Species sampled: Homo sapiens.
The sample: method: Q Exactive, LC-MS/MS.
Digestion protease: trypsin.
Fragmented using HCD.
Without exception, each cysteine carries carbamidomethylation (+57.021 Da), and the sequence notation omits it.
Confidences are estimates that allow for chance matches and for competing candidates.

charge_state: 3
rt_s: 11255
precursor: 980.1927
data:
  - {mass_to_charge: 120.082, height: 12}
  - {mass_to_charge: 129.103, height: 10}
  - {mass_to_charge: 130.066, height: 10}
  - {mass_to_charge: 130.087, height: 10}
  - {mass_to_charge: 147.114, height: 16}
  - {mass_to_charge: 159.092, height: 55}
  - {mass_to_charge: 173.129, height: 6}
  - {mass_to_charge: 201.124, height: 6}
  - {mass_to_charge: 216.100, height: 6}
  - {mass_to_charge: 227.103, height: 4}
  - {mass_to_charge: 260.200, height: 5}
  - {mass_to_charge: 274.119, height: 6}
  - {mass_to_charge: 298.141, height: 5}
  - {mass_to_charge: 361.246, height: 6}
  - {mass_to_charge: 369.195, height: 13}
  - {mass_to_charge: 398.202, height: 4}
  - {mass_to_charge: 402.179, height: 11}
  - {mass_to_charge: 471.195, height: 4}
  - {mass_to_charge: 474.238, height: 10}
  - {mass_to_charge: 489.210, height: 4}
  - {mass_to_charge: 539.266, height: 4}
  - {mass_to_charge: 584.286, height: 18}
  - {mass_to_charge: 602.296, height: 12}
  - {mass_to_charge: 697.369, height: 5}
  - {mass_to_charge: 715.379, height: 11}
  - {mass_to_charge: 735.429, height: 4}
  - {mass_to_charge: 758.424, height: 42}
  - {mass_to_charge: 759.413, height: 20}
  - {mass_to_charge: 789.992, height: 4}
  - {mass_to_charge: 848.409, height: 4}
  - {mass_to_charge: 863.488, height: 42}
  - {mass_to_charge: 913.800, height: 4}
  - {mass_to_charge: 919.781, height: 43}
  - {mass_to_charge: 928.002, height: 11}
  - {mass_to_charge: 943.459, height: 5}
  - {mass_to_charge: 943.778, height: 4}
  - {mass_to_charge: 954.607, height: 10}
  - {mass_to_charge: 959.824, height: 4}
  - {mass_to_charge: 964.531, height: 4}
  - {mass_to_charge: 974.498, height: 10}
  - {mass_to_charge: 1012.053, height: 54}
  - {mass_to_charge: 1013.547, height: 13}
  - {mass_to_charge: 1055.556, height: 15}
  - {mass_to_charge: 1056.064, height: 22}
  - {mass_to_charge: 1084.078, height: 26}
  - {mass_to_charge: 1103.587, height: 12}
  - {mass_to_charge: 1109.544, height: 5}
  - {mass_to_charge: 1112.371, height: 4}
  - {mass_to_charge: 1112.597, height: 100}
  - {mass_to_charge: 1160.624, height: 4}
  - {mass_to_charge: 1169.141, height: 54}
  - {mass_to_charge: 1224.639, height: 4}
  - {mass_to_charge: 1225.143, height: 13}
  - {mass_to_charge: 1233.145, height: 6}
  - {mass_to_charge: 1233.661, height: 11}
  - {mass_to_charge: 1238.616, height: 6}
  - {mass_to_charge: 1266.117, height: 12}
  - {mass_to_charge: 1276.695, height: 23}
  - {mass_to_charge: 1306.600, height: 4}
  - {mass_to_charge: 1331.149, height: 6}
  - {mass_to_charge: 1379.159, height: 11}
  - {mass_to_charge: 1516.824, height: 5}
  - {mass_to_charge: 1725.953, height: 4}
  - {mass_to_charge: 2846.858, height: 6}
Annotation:
y1+ +K: 147.11
y2+ +L: 260.20
y3+ +T: 361.25
y7+: 735.43
y14++: 758.42
y16+ +PI: 1725.95
y16++: 863.49
y17++ +E: 928.00
y19++ +PA: 1012.05
y20++ +S: 1055.56
y21++ +G: 1084.08
y22++ +G: 1112.60
y23++ +L: 1169.14
y24++ +Q: 1233.15
y25++ +S: 1276.70
b2+ +LS: 201.12
b4+ +WS: 474.24
b5+ +Q: 602.30
b6+ +L: 715.38
y1-H2O+: 129.10
y1-NH3+: 130.09
y22-H2O++: 1103.59
y23-NH3++: 1160.62
y24-NH3++: 1224.64
b3-H2O+: 369.20
b5-H2O+: 584.29
b6-H2O+: 697.37
a2+: 173.13
prec-NH3+++: 974.50
internal SQ: 216.10
internal EP: 227.10
internal SW: 274.12
internal PAE: 298.14
internal WSQ: 402.18
internal SWSQ: 489.21
imm. W: 159.09
y20++ isotope: 1056.06
Candidate sequences:
* LSWSQLGGSPAEPIPGRQGWVSSSLTLK, near certain
Mods: none; Calculated mass: 2937.5349 Da; Error: +7.3 ppm; Matched intensity: 74%; Backbone bonds with an ion: 15 of 27; Observed mass: 2937.556 Da; Residues whose order the peaks leave open: L1-S2, P10-A11, P13-I14, P15-V21, S22-L25